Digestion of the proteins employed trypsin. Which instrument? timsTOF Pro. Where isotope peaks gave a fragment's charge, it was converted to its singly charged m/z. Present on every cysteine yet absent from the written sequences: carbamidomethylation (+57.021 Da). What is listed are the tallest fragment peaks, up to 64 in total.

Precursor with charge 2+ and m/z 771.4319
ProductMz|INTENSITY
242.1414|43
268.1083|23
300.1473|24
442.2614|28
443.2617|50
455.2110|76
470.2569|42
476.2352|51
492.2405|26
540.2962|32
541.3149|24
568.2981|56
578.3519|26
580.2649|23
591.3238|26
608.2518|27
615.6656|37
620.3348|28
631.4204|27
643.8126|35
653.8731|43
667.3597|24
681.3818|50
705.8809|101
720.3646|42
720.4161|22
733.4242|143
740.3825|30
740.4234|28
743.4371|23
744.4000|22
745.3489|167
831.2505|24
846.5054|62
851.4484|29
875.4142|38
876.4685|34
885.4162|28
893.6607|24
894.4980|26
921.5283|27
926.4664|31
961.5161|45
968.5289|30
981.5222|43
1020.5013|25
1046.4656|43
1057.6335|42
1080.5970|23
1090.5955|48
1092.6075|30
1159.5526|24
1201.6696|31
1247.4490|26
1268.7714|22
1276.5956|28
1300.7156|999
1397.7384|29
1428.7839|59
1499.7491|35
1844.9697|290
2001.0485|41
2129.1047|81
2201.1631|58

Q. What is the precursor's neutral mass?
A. Mass (neutral) 1540.849 Da, computed as (m/z − 1.00728) × 2.

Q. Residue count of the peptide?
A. Peptide length = 13 residues.

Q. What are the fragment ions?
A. 620.3348 -> y5, 733.4242 -> y6, 846.5054 -> y7, 1090.5955 -> y9, 1300.7156 -> y11, 1428.7839 -> y12, 705.8809 -> y12-H2O 2+, 1092.6075 -> b10-H2O, 455.2110 -> internal PLED, 568.2981 -> internal PLEDI, 681.3818 -> internal PLEDII

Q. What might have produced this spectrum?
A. IQPLEDIISTVWK (99%)